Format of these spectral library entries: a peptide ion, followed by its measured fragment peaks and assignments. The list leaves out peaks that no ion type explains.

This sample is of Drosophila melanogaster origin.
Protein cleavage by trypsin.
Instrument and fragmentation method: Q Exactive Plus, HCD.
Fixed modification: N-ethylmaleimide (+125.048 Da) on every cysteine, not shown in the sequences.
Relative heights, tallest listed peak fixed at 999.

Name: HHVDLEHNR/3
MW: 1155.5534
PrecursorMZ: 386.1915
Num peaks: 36
84.0450 127 imm. E-H2O
86.0971 308 imm. L/I
102.0555 147 imm. E
110.0717 999 imm. H
112.0875 57 imm. R-NH3
138.0661 60 b2++
158.0924 39 y1-NH3+
175.1191 310 y1+
209.1394 87 HV-CO internal
213.6142 186 y3++
237.1348 88 HV internal
245.1140 80 b4++
247.1307 31 a2+
269.1290 35 y4-H2O++
272.1353 21 y2-NH3+
275.1252 212 b2+
289.1619 98 y2+
334.6775 88 y5++
340.5059 95 y8+++
352.1614 39 HVD internal
356.1830 33 b3-H2O+
366.1765 21 b6++
380.1881 54 p-H2O+++
392.1913 46 y6++
426.2203 235 y3+
441.7252 59 y7++
489.2208 162 b4+
501.2499 30 y8-H2O++
510.2549 164 y8++
555.2627 96 y4+
574.3108 21 a5+
602.3049 42 b5+
668.3464 48 y5+
731.3488 38 b6+
783.3742 101 y6+
882.4449 28 y7+
Chance of being right: 99%

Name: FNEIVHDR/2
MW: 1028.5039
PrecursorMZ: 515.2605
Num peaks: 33
72.0815 199 imm. V
84.0451 69 imm. E-H2O
86.0971 395 imm. L/I
87.0558 39 imm. N
88.0400 50 imm. D
102.0554 80 imm. E
110.0718 129 imm. H
112.0872 44 imm. R-NH3
120.0811 999 imm. F
175.1190 312 y1+
216.0979 59 NE-CO internal
234.1242 60 a2+
244.0929 320 NE internal
245.0918 181 b2-NH3+
262.1187 459 b2+
290.1459 79 y2+
357.1756 75 NEI internal
374.1349 101 b3-NH3+
375.6991 125 y6-H2O++
384.7045 102 y6++
391.1612 311 b3+
427.2053 398 y3+
433.2131 50 y7-NH3++
441.7253 135 y7++
476.2509 53 a4+
487.2184 42 b4-NH3+
504.2458 60 b4+
506.7462 227 p-NH3++
526.2740 668 y4+
639.3572 442 y5+
751.3799 38 y6-NH3+
768.4000 385 y6+
882.4452 165 y7+
Chance of being right: 99%

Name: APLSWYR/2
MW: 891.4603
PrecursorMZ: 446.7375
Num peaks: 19
70.0660 999 imm. P
86.0971 901 imm. L/I
112.0873 39 imm. R-NH3
136.0759 173 imm. Y
141.1024 439 a2+
169.0974 439 b2+
173.1287 44 LS-CO internal
175.1191 201 y1+
183.1496 283 PL-CO internal
201.1236 54 LS internal
211.1443 192 PL internal
282.1817 36 b3+
338.1836 37 y2+
402.2139 114 y6-H2O++
411.2194 790 y6++
524.2626 156 y3+
611.2943 704 y4+
724.3781 521 y5+
821.4313 126 y6+
Chance of being right: 99%

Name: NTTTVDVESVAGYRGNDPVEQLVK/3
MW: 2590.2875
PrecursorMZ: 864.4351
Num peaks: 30
188.1031 247 a2+
198.0873 51 b2-H2O+
199.0716 60 b2-NH3+
201.1237 33 TV internal
216.0981 472 b2+
244.1656 44 y4++
246.1813 60 y2+
299.1348 116 b3-H2O+
316.1494 33 TVD internal
317.1454 38 b3+
359.2658 34 y3+
400.1834 226 b4-H2O+
417.1980 63 TTVD internal
418.1938 36 b4+
487.3243 63 y4+
499.2529 119 b5-H2O+
632.2897 44 b6+
737.8867 110 y13++
773.4038 158 y14++
812.4883 318 y7+
822.9390 93 y15++
858.4333 103 p-H2O+++
930.9765 429 y17++
980.5095 306 y18++
1029.5127 54 y19-NH3++
1038.0242 999 y19++
1087.5593 651 y20++
1098.5740 42 y10+
1138.0817 677 y21++
1188.6075 660 y22++
Chance of being right: 99%

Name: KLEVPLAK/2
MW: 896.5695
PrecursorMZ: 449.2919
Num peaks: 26
70.0659 472 imm. P
72.0816 144 imm. V
84.0450 42 imm. E-H2O
84.0815 999 imm. K-NH3
86.0971 433 imm. L/I
101.1079 104 a1+
102.0553 44 imm. E
129.1025 967 y1-H2O+
130.0865 154 y1-NH3+
147.1129 376 y1+
200.1395 44 y2-H2O+
218.1501 164 y2+
225.1597 34 b2-NH3+
242.1862 42 b2+
282.1810 59 PLA internal
428.2870 318 y4+
439.2523 58 LEVP internal
440.7791 364 p-NH3++
453.2714 38 b4-NH3+
470.2990 46 b4+
527.3560 84 y5+
638.3878 42 y6-H2O+
656.3989 248 y6+
680.4365 59 b6+
751.4716 37 b7+
769.4824 289 y7+
Chance of being right: 99%